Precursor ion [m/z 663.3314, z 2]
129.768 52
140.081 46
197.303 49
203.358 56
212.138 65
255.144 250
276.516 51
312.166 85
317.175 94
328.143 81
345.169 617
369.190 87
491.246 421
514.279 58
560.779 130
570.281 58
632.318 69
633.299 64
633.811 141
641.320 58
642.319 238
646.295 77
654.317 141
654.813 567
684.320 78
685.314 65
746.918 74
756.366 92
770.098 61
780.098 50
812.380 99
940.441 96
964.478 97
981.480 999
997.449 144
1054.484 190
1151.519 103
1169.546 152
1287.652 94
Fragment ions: 514.279 y5, 756.366 y7, 981.480 y9, 491.246 y9++, 345.169 b3, 570.281 b5, 684.320 b6, 812.380 b7, 940.441 b8, 997.449 b9, 1054.484 b10, 1151.519 b11, 255.144 y2-NH3, 312.166 y3-NH3, 369.190 y4-NH3, 560.779 y10-NH3++, 328.143 b3-NH3, 317.175 a3, 654.317 p-H2O++, 654.813 p-NH3++
Assignment: MGRPQNQQGGPR 99%
Mods: none | Molecular formula: C52H88N22O17S | Precursor mass error: +4.8 ppm | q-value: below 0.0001 | Observed mass: 1324.648 Da

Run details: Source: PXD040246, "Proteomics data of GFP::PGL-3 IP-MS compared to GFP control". Origin (species): Caenorhabditis elegans. The enzyme used for digestion was trypsin. How were the spectra acquired? On Orbitrap Exploris 480, using HCD.